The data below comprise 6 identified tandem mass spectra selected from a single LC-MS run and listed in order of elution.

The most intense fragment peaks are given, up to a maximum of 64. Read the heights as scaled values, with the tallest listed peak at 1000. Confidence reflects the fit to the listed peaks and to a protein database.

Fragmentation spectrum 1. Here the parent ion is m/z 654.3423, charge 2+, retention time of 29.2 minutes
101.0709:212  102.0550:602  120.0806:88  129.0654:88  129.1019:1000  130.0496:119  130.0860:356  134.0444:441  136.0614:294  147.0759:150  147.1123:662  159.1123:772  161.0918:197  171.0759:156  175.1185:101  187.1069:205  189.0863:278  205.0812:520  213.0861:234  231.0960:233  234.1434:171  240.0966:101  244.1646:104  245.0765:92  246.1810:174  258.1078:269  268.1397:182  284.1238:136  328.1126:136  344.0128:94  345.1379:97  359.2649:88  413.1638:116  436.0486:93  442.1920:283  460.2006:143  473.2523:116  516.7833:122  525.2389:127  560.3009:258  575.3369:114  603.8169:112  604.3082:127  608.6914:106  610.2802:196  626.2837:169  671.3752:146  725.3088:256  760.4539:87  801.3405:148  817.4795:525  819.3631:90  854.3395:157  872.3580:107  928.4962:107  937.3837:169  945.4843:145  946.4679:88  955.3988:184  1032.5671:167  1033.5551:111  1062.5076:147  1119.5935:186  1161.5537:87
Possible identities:
- TSSSQGGKSELVK | 99%
Mods: none; Molecular formula: C53H94N16O22; Neutral mass: 1306.670 Da; Residues whose order the peaks leave open: S4-Q5, G7-K8, S9-E10
Peak labels: immonium Q at 101.0709 | immonium E at 102.0550 | y1-H2O at 129.1019 | y1-NH3 at 130.0860 | y1 at 147.1123 | a2 at 161.0918 | b2-H2O at 171.0759 | b2 at 189.0863 | y2 at 246.1810 | b3-H2O at 258.1078 | b4-H2O at 345.1379 | y3 at 359.2649 | y10^2 at 516.7833 | y11^2 at 560.3009 | y5 at 575.3369 | y12^2 at 603.8169 | y7 at 760.4539 | y8 at 817.4795 | y9-NH3 at 928.4962 | y10 at 1032.5671 | b11 at 1062.5076 | y11 at 1119.5935 | b12 at 1161.5537

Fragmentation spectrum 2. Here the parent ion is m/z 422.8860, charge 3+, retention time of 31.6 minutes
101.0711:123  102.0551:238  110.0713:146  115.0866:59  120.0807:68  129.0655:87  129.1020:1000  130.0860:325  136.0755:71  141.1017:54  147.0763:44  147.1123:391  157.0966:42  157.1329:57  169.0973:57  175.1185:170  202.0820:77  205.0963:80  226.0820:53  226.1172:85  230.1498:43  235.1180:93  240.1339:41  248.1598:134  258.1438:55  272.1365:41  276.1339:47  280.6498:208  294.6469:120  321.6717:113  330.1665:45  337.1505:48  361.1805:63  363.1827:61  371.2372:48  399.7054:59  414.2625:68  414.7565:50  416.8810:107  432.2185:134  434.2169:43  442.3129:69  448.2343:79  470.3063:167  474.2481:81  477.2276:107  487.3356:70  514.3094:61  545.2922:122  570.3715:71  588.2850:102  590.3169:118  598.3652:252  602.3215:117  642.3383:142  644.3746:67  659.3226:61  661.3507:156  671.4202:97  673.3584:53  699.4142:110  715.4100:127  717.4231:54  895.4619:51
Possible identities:
- ENKPHALNSEK | 99%
Mods: none; Molecular formula: C53H87N17O19; Neutral mass: 1265.636 Da; Residues whose order the peaks leave open: E1-K3, S9-E10
Peak labels: a1 at 102.0551 | immonium H at 110.0713 | y1-H2O at 129.1020 | y1-NH3 at 130.0860 | y1 at 147.1123 | b2-H2O at 226.0820 | b4-H2O^2 at 226.1172 | y2-H2O at 258.1438 | b5-H2O^2 at 294.6469 | b6-H2O^2 at 330.1665 | y3 at 363.1827 | y7^2 at 399.7054 | parent-H2O^3 at 416.8810 | y8^2 at 448.2343 | y4 at 477.2276 | b5-H2O at 588.2850 | y5 at 590.3169 | b6-H2O at 659.3226 | y6 at 661.3507 | y8 at 895.4619

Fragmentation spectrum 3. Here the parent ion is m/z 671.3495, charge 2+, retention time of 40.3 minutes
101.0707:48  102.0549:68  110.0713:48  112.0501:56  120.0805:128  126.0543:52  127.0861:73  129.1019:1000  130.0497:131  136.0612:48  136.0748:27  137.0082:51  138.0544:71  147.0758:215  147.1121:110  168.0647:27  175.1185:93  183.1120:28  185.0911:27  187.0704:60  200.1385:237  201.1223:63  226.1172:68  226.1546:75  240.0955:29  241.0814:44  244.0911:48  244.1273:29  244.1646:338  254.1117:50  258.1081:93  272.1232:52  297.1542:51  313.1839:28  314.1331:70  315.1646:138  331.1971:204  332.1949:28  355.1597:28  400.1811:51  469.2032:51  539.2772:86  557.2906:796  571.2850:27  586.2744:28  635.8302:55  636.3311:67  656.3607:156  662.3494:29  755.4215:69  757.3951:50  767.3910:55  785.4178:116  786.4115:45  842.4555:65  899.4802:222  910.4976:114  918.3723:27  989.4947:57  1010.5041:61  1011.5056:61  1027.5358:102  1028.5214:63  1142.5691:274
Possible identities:
- AKDQGSVVPESPK | 90%
Mods: none; Molecular formula: C57H96N16O21; Neutral mass: 1340.684 Da; Residues whose order the peaks leave open: P9-E10
Peak labels: immonium Q at 101.0707 | immonium E at 102.0549 | y1-H2O at 129.1019 | y1 at 147.1121 | b2-NH3 at 183.1120 | int. SP at 185.0911 | b2 at 200.1385 | y2-H2O at 226.1546 | int. DQ at 244.0911 | int. KD at 244.1273 | y2 at 244.1646 | b3-H2O at 297.1542 | y3-H2O at 313.1839 | int. PES at 314.1331 | b3 at 315.1646 | y3 at 331.1971 | y5-H2O at 539.2772 | y5 at 557.2906 | y12^2 at 635.8302 | y12^2 isotope at 636.3311 | y6 at 656.3607 | parent-H2O^2 at 662.3494 | y7 at 755.4215 | b8 at 785.4178 | y8 at 842.4555 | y9 at 899.4802 | y10-NH3 at 1010.5041 | b10 at 1011.5056 | y10 at 1027.5358 | y11 at 1142.5691

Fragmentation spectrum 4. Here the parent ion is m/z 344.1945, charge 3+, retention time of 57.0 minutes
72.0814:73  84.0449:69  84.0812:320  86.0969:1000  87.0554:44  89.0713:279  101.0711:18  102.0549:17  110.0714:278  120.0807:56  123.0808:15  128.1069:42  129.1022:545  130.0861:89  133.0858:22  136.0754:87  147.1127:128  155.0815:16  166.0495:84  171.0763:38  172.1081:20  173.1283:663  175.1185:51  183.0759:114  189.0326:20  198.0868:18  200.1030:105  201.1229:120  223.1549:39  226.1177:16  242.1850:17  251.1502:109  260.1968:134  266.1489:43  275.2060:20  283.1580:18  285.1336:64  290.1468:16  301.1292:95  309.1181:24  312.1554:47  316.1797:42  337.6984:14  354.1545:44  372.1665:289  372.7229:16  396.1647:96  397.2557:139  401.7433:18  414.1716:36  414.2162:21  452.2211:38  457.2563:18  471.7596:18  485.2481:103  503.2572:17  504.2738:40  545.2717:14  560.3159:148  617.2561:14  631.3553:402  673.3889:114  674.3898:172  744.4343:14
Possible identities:
- AQSIAYHLK | 99%
Mods: none; Molecular formula: C47H75N13O13; Neutral mass: 1029.562 Da; Residues whose order the peaks leave open: A1-Q2
Peak labels: immonium Q-NH3 at 84.0449 | immonium K-NH3 at 84.0812 | immonium L/I at 86.0969 | immonium Q at 101.0711 | immonium H at 110.0714 | y1-H2O at 129.1022 | y1-NH3 at 130.0861 | immonium Y at 136.0754 | y1 at 147.1127 | a2 at 172.1081 | int. SI-CO at 173.1283 | b2-NH3 at 183.0759 | b2 at 200.1030 | int. SI at 201.1229 | int. HL-CO at 223.1549 | y2-H2O at 242.1850 | int. HL at 251.1502 | y2 at 260.1968 | int. YH at 301.1292 | y5^2 at 316.1797 | int. AYH at 372.1665 | y6^2 at 372.7229 | y3 at 397.2557 | int. YHL at 414.2162 | y8-NH3^2 at 471.7596 | int. IAYH at 485.2481 | y4 at 560.3159 | y5 at 631.3553 | y6 at 744.4343

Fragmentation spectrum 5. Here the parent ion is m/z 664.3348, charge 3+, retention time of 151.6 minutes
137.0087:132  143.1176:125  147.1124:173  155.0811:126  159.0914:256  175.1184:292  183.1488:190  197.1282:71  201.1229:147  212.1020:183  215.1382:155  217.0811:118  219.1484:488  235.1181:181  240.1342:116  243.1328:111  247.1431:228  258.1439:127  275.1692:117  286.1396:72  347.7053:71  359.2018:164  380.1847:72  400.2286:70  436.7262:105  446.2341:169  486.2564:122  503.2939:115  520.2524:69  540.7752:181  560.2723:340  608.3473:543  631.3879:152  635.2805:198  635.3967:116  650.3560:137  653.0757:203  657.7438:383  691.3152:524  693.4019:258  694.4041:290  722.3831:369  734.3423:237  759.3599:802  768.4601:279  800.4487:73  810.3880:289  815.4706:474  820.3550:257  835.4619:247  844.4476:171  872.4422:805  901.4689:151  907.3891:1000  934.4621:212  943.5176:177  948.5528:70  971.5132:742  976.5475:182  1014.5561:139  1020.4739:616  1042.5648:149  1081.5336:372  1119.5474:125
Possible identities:
- SRSGLEELVLSEMNSPSR | 99%
Mods: none; Molecular formula: C81H139N25O31S; Neutral mass: 1989.983 Da; Residues whose order the peaks leave open: S1-E7, P16-S17
Peak labels: y1 at 175.1184 | int. SGL-H2O at 240.1342 | int. SGL at 258.1439 | y3 at 359.2018 | b7^2 at 380.1847 | b8^2 at 436.7262 | y4 at 446.2341 | b9^2 at 486.2564 | y5 at 560.2723 | y6 at 691.3152 | b7 at 759.3599 | y7 at 820.3550 | a8 at 844.4476 | b8 at 872.4422 | y8 at 907.3891 | a9 at 943.5176 | b9 at 971.5132 | y9 at 1020.4739 | y10 at 1119.5474

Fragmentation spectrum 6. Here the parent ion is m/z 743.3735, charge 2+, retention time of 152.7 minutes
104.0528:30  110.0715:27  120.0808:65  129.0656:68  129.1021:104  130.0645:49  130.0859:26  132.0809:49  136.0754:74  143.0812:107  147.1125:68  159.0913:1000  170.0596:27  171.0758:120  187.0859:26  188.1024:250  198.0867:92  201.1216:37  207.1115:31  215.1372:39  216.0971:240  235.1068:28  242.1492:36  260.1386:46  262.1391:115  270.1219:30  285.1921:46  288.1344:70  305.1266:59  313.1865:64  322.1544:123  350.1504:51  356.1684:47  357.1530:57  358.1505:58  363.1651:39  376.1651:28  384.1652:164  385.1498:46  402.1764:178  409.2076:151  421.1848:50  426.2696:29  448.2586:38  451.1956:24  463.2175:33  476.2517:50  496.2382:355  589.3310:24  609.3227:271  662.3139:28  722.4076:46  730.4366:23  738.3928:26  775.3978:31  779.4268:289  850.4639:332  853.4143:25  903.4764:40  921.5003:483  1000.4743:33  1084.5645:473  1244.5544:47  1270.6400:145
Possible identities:
- NTWYAAGILSFDK | 99%
Mods: none; Molecular formula: C70H100N16O20; Neutral mass: 1484.732 Da; Residues whose order the peaks leave open: N1-T2
Peak labels: immonium F at 120.0808 | int. AG at 129.0656 | y1-H2O at 129.1021 | y1-NH3 at 130.0859 | immonium Y at 136.0754 | int. AA at 143.0812 | y1 at 147.1125 | immonium W at 159.0913 | a2 at 188.1024 | b2-H2O at 198.0867 | int. LS at 201.1216 | int. YA-CO at 207.1115 | b2 at 216.0971 | int. YA at 235.1068 | int. AGI at 242.1492 | int. TW-CO at 260.1386 | y2 at 262.1391 | int. TW-H2O at 270.1219 | int. TW at 288.1344 | int. AAGI at 313.1865 | int. WY-CO at 322.1544 | int. WY at 350.1504 | int. YAAG at 363.1651 | b3-H2O at 384.1652 | b3-NH3 at 385.1498 | b3 at 402.1764 | y3 at 409.2076 | int. WYA at 421.1848 | int. TWY at 451.1956 | int. LSFD at 463.2175 | y4 at 496.2382 | y5 at 609.3227 | y6 at 722.4076 | y7 at 779.4268 | y8 at 850.4639 | y9 at 921.5003 | y10 at 1084.5645 | y11 at 1270.6400

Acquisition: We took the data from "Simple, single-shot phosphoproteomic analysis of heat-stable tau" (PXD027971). The study's record names Macaca mulatta and Rattus norvegicus. Conditions of this sample: material: dorsolateral prefrontal cortex; time: 25.3 years of age; age group: aged; extract: heat-stable fraction, total lysate (unenriched). Protease for the digest: trypsin. The instrument in this experiment was Q Exactive.